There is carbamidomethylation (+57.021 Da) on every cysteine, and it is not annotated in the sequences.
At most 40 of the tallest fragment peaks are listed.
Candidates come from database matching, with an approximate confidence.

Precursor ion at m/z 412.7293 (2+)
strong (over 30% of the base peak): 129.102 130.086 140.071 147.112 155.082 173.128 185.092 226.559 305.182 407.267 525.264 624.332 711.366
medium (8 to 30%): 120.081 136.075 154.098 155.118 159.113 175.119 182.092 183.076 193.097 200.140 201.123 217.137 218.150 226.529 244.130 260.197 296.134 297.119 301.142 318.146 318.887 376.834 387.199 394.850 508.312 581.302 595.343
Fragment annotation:
129.102: y1-H2O
130.086: y1-NH3
136.075: imm(Y)
147.112: y1
173.128: a2
200.140: y2-H2O
201.123: b2
218.150: y2
244.130: internal-SVG
305.182: y3
525.264: y5
624.332: y6
711.366: y7
Top candidate: LSVGYSAK - firm
Modifications: none
Calculated monoisotopic mass: 823.4440 Da
Precursor mass error: +0.1 ppm
Share of listed intensity explained: 49%
Backbone bonds with an ion: 6 of 7
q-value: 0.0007
Residues whose order the peaks leave open: G4-Y5

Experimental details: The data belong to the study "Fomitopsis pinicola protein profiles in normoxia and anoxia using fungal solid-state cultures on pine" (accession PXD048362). Species: Fomitopsis pinicola. Digestion was done with trypsin. Acquired on Orbitrap Exploris 480.